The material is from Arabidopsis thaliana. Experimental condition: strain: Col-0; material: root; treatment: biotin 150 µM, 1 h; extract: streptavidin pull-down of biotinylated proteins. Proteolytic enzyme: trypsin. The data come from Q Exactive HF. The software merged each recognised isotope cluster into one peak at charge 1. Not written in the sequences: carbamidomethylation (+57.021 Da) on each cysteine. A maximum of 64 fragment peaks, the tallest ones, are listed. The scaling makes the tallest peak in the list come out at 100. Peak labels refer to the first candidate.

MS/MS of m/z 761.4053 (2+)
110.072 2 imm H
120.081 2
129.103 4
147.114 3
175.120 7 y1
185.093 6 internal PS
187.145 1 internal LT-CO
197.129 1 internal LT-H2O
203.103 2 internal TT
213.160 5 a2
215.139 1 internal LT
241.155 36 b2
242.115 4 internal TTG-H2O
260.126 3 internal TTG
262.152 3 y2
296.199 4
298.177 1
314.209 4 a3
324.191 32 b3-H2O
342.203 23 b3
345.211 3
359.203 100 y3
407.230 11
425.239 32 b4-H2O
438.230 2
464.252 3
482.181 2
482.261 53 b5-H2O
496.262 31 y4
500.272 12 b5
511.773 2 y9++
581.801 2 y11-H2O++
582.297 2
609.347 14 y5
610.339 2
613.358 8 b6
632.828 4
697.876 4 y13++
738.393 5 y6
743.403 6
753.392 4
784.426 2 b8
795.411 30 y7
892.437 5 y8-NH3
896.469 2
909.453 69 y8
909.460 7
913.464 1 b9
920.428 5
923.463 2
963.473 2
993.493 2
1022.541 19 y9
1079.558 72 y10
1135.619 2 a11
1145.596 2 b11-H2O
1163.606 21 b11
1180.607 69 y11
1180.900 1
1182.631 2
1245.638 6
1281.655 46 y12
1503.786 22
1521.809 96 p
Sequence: [Formyl]-VLTTGINGELHPSR 90%
Molecular formula: C65H108N20O22 | Explained intensity: 89% | Cleavages seen: 13 of 13 | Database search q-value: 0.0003 | Neutral mass: 1520.796 Da | Residues whose order the peaks leave open: none